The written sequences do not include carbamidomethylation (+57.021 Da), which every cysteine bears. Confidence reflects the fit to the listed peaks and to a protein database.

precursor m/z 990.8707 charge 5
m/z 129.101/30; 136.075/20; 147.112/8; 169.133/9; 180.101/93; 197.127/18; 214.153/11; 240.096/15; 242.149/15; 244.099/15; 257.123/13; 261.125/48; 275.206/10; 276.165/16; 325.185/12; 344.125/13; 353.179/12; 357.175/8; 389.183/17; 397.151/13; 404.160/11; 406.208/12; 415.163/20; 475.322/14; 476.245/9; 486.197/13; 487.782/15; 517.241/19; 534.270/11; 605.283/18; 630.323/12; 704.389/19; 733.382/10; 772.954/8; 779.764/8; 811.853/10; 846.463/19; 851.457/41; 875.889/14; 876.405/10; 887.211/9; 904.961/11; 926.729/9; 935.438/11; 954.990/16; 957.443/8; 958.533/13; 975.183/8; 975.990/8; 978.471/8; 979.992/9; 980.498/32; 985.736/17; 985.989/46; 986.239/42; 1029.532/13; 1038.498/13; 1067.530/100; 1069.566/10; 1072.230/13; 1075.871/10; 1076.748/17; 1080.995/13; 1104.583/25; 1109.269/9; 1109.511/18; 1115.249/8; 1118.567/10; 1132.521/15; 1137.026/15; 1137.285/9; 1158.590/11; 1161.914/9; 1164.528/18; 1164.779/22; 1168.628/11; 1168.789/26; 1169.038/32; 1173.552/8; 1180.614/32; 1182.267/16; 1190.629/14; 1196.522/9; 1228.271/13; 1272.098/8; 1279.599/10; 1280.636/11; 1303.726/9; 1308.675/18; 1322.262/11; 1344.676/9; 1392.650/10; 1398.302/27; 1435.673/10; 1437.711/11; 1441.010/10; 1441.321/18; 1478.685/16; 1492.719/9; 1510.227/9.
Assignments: 147.112 -> y1 +K; 275.206 -> y2 +K; 475.322 -> y4 +SL; 704.389 -> y6 +ND; 851.457 -> y7 +F; 980.498 -> y8 +E; 1067.530 -> y9 +S; 534.270 -> y9++; 1180.614 -> y10 +L; 1308.675 -> y11 +Q; 1437.711 -> y12 +E; 954.990 -> y16++; 1069.566 -> y18++ +TK; 1322.262 -> y32+++; 1398.302 -> y34+++ +DL; 1478.685 -> y36+++ +LQ; 261.125 -> b2 +LM(ox); 389.183 -> b3 +Q; 517.241 -> b4 +Q; 630.323 -> b5 +L; 129.101 -> y1-H2O; 197.127 -> b2-CH4SO; 325.185 -> b3-CH4SO; 957.443 -> b15-H2O++; 357.175 -> internal LQD; 404.160 -> internal M(ox)QQ; 136.075 -> Y immonium
Top hit: LM(ox)QQLQDLEECREELDTDEYEETKKETLEQLSEFNDSLKK - confident, 99%
Modifications: oxidation on M2
Molecular formula: C208H333N53O82S2
Calculated monoisotopic mass: 4949.2958 Da
Intensity explained: 35%
Bonds covered: 18 of 39
From protein: Protein LZIC (LZIC, Q8WZA0)
Protein positions: 23-62
Protein's organism: Homo sapiens
Order not fixed by the main ion series: L1-M2, D7-L8, E9-E22, T23-K24, K25-L28, N35-D36, S37-L38

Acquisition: The biological material was derived from Homo sapiens. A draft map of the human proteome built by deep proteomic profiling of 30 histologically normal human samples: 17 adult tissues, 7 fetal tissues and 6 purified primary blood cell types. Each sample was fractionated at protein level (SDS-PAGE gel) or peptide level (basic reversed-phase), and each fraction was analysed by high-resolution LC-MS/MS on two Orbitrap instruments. Conditions of this sample: clinical group: histologically normal; time: fetal; material: heart; extract: basic reversed-phase peptide fractionation; method: basic reversed-phase fractionation, LTQ Orbitrap Elite; fraction: 18. Digest: trypsin. Fragmentation mode: HCD.